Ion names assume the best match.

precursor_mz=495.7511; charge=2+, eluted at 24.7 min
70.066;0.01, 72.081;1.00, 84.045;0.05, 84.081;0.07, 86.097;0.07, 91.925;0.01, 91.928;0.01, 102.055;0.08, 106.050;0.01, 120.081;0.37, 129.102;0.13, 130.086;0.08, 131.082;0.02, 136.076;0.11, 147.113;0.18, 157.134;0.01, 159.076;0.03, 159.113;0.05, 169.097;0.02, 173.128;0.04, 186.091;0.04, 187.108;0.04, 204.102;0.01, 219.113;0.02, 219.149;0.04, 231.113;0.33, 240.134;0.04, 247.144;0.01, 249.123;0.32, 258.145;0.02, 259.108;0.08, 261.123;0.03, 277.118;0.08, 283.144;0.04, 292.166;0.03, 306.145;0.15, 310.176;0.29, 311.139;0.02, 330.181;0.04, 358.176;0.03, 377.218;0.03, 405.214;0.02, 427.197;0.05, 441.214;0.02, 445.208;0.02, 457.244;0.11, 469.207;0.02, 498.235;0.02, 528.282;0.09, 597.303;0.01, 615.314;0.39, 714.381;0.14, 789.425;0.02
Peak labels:
- 147.113: y1
- 310.176: y2
- 457.244: y3
- 528.282: y4
- 615.314: y5
- 714.381: y6
- 277.118: b2
- 129.102: y1-H2O
- 130.086: y1-NH3
- 292.166: y2-H2O
- 597.303: y5-H2O
- 259.108: b2-H2O
- 358.176: b3-H2O
- 445.208: b4-H2O
- 102.055: a1
- 249.123: a2
- 131.082: SA-CO internal
- 159.076: SA internal
- 159.113: VS-CO internal
- 169.097: VS-H2O internal
- 187.108: VS internal
- 219.113: AF internal
- 219.149: FV-CO internal
- 240.134: VSA-H2O internal
- 247.144: FV internal
- 258.145: VSA internal
- 283.144: FY-CO internal
- 306.145: SAF internal
- 311.139: FY internal
- 405.214: FVSA internal
- 469.207: SAFY internal
- 72.081: Imm-V
- 84.045: Imm-E-H2O
- 84.081: Imm-K-NH3
- 120.081: Imm-F
- 136.076: Imm-Y
Match: EFVSAFYK
Estimated confidence: 0.99
Lower-ranked matches: none found
Chemical formula: C49H67N9O13; Theoretical neutral mass: 989.4858 Da; Error: +1.8 ppm; Share of listed intensity explained: 85%; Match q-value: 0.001; Organism: Coprothermobacter proteolyticus; Neutral mass: 989.488 Da

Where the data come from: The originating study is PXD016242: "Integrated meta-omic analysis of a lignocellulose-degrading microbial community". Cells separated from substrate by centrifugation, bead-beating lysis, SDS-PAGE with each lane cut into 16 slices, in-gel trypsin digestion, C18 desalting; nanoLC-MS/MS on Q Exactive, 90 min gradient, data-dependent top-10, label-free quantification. The sample: organism: SEM1b microbial consortium (Ruminiclostridium thermocellum, Coprothermobacter proteolyticus, Methanothermobacter thermautotrophicus and others); material: cells from culture; medium: spruce cellulose medium; time: 13 h. Digestion enzyme: trypsin. Spectra from Q Exactive, fragmentation method HCD.